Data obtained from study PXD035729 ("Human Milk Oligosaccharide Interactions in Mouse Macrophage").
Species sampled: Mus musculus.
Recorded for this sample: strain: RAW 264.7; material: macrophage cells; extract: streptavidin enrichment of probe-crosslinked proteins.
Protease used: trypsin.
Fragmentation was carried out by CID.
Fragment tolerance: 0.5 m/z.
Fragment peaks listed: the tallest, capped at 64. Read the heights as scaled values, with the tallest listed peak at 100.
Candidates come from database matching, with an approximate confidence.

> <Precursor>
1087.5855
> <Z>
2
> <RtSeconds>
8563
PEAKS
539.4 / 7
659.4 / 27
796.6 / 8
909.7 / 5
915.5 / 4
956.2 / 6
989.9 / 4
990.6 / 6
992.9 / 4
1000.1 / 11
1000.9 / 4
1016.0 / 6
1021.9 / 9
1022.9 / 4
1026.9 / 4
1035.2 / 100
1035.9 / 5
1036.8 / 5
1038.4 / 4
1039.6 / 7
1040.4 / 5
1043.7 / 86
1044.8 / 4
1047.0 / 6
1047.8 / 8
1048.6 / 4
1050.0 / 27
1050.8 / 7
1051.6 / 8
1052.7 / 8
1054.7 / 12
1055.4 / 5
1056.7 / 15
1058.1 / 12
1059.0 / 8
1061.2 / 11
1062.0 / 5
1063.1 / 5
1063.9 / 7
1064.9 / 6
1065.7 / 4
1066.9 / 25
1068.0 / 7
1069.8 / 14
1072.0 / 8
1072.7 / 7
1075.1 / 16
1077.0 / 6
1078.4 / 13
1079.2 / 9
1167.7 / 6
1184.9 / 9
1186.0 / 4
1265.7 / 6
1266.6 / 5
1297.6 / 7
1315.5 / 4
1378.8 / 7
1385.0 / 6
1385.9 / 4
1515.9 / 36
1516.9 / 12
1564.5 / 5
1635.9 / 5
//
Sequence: (+229.16)-EAGGN(+0.98)MSIQFLGTVYK(+229.16) 0.95
Monoisotopic mass: 2173.1495 Da | Error: +3.2 ppm | Explained intensity: 27% | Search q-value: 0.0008 | Species: Mus musculus | Stretches of unproven order: E1-N5, S7-I8, G12-V14, Y15-K16
Annotation:
| m/z | ion |
|---|---|
| 539.4 | y2 |
| 659.4 | b5 |
| 796.6 | y5 |
| 909.7 | y6 |
| 990.6 | b8 |
| 1039.6 | y7-NH3 |
| 1056.7 | y7 |
| 1078.4 | p-H2O²⁺ |
| 1167.7 | y8-NH3 |
| 1184.9 | y8 |
| 1186.0 | y8 iso1 |
| 1265.7 | b10 |
| 1266.6 | b10 iso1 |
| 1378.8 | b11 |
| 1385.0 | y10 |
| 1385.9 | y10 iso1 |
| 1515.9 | y11 |
| 1516.9 | y11 iso1 |
| 1635.9 | b14 |